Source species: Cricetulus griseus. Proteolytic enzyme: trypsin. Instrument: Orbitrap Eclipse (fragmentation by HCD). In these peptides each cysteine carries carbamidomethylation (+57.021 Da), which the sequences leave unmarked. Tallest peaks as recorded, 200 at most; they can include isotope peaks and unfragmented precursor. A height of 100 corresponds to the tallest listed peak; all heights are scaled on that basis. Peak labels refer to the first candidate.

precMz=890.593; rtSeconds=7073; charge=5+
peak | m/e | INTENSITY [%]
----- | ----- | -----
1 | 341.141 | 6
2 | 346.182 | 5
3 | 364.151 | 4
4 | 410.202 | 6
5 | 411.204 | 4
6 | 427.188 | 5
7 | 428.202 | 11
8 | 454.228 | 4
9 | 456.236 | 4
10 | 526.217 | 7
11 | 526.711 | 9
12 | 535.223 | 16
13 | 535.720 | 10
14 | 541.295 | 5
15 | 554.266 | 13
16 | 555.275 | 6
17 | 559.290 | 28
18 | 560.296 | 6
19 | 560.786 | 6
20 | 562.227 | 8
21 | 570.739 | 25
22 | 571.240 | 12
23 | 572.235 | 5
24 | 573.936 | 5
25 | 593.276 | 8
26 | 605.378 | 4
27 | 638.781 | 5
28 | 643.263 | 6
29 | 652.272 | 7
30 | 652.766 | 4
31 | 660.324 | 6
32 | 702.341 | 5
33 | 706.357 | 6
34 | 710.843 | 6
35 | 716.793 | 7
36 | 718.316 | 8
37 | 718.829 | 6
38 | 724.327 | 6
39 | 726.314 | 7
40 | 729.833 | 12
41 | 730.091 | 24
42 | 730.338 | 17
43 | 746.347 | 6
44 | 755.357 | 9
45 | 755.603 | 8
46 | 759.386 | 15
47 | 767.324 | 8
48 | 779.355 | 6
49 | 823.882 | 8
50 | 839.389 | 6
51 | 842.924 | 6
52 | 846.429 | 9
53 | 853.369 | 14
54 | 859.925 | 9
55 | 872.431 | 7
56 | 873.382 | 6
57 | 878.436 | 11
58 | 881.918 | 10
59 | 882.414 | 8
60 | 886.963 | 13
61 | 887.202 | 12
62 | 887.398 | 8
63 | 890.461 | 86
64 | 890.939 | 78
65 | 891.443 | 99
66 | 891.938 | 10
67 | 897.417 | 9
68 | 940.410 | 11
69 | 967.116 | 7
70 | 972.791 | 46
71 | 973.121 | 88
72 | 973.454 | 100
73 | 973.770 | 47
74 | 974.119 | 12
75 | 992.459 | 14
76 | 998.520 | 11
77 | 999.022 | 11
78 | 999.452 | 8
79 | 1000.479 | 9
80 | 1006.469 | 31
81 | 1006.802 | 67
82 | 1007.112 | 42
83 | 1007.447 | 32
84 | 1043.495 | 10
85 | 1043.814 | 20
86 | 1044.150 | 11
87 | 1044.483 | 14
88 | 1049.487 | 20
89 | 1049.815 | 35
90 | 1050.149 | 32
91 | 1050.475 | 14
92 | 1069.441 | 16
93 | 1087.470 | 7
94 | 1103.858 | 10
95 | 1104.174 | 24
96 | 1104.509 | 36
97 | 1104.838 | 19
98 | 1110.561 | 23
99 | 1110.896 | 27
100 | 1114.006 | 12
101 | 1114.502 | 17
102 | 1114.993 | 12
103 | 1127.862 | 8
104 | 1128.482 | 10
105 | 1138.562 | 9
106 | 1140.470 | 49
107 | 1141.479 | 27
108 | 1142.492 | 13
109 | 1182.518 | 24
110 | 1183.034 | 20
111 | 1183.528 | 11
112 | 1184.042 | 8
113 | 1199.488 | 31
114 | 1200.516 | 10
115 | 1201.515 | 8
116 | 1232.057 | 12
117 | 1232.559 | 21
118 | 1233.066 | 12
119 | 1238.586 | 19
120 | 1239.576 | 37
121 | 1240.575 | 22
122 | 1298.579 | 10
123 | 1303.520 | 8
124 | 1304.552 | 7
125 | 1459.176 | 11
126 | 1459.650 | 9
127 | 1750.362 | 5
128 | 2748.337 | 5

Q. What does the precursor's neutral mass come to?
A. Applying (m/z − 1.00728) × 5 yields 4447.929 Da.

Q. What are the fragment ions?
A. 554.266 y(4) | 726.314 y(6) | 839.389 y(7) | 1128.482 y(9) | 1199.488 y(10) | 1298.579 y(11) | 718.316 y(12)^2 | 1114.006 y(20)^2 | 1182.518 y(21)^2 | 1232.057 y(22)^2 | 897.417 y(24)^3 | 972.791 y(26)^3 | 1006.469 y(27)^3 | 1049.487 y(28)^3 | 593.276 b(5) | 724.327 b(6) | 853.369 b(7) | 427.188 b(7)^2 | 940.410 b(8) | 1069.441 b(9) | 535.223 b(9)^2 | 1140.470 b(10) | 570.739 b(10)^2 | 1303.520 b(11) | 652.272 b(11)^2 | 716.793 b(12)^2 | 767.324 b(13)^2 | 967.116 b(26)^3 | 526.217 b(9)-H2O^2 | 526.711 b(9)-NH3^2 | 562.227 b(10)-NH3^2 | 643.263 b(11)-H2O^2 | 887.202 p-NH3^5 | 364.151 EAY internal | 454.228 PENI internal | 535.720 b(9)^2 M+1 | 571.240 b(10)^2 M+1 | 887.398 p-NH3^5 M+1 | 973.121 y(26)^3 M+1 | 973.454 y(26)^3 M+2 | 1006.802 y(27)^3 M+1 | 1049.815 y(28)^3 M+1 | 1050.149 y(28)^3 M+2 | 1050.475 y(28)^3 M+3 | 1114.502 y(20)^2 M+1 | 1141.479 b(10) M+1 | 1142.492 b(10) M+2 | 1232.559 y(22)^2 M+1 | 1233.066 y(22)^2 M+2

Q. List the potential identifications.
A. NQNVHMESEAYETPENIVHGSGSQLFDHVAECLGDFMEK
ID confidence: 99%
Lower-ranked matches: none